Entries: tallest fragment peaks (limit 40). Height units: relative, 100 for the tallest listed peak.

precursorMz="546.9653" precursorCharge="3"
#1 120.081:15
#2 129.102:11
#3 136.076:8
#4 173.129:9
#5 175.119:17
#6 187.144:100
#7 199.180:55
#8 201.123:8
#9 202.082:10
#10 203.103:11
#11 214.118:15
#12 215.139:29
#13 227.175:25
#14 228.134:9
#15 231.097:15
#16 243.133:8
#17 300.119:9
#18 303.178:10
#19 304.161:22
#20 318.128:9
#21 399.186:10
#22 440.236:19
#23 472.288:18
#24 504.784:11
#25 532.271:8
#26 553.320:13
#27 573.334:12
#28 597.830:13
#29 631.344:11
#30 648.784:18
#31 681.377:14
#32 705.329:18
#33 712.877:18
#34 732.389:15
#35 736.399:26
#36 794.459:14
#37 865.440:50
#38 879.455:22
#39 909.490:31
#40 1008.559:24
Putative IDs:
- TLTESVVDLQLHQR | 99%
Formula: C70H119N21O24 | Theoretical neutral mass: 1637.8737 Da | Precursor error: +0.2 ppm | Matched intensity: 47% | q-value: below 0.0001 | Source protein: Coronin (100121211, A0A7M7QSN5) | Precursor neutral mass: 1637.874 Da | Stretches of unproven order: T1-L2, T3-E4, S5-V6
Assigned peaks: [(175.119, "y1+"), (187.144, "a2+"), (203.103, "internal TE-CO"), (215.139, "b2+"), (231.097, "internal TE"), (300.119, "internal TES-H2O"), (303.178, "y2+"), (318.128, "internal TES"), (440.236, "y3+"), (504.784, "y8++"), (553.320, "y4+"), (597.830, "y10++"), (681.377, "y5+"), (712.877, "y12++"), (794.459, "y6+"), (909.490, "y7+"), (1008.559, "y8+")]
Likely interfering peptide: LLEYTPSLR [z=2] - b2+ 227.175, y4+ 472.288, y5+ 573.334, y6+ 736.399, y7+ 865.440

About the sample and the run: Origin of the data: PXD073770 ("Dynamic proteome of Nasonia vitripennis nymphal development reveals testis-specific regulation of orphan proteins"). Source species: Nasonia vitripennis. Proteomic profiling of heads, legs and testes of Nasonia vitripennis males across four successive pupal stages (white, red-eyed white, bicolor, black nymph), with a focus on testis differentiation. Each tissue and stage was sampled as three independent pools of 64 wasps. Proteolysis was carried out with trypsin. Mass spectrometer used: Q Exactive HF.